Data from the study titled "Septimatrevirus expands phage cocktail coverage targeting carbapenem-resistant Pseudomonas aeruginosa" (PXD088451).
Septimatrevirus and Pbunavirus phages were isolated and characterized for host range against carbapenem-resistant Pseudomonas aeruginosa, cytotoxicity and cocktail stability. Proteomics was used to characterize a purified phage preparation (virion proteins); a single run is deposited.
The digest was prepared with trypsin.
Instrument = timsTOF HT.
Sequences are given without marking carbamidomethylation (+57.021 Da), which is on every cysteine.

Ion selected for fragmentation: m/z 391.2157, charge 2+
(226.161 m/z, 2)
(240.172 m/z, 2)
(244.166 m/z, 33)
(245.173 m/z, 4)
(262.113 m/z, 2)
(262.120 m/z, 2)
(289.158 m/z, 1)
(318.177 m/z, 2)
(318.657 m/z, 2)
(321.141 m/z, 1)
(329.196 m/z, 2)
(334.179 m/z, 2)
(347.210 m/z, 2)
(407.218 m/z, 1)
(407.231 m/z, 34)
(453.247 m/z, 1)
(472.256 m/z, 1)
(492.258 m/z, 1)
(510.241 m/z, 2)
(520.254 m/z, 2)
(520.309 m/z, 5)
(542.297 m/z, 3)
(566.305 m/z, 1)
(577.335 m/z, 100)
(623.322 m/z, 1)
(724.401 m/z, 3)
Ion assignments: 244.17 (y2) | 262.12 (b3) | 334.18 (int GLY) | 407.23 (y3) | 520.25 (b5-H2O) | 520.31 (y4) | 577.34 (y5) | 724.40 (y6)
Sequences that fit:
#1 GFGLYPK, 99%
Modified residues: none | Calculated monoisotopic mass: 780.4170 Da | Backbone bonds with an ion: 5 of 6 | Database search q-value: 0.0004 | From protein: Uncharacterized protein (A0A6M4B741) | Protein positions: 74-80 | Observed mass: 780.417 Da | Order not shown by the fragments: P6-K7